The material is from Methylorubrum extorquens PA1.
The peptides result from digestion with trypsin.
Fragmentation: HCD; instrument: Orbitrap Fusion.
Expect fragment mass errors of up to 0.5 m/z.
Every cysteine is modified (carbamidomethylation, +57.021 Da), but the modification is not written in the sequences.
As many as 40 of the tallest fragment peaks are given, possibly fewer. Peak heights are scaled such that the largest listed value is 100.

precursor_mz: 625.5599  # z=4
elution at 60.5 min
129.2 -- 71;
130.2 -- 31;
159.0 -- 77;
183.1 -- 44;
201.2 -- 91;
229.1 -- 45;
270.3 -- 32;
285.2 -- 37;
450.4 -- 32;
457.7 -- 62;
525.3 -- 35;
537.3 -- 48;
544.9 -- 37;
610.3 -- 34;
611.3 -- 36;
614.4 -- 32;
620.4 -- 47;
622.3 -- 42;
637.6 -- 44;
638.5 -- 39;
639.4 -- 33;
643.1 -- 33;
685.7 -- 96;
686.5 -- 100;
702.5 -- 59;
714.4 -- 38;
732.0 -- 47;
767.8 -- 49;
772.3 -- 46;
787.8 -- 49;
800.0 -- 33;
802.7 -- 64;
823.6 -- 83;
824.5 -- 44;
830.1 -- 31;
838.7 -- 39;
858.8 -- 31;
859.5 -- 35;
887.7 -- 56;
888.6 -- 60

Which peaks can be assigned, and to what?
- 450.4: y3
- 622.3: y5
- 838.7: y7
- 637.6: y11^2
- 714.4: y13^2
- 772.3: y14^2
- 201.2: b2
- 129.2: y1-H2O
- 159.0: imm W

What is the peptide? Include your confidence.
EALKITWDDGPNASYDTTAFRK [almost certain]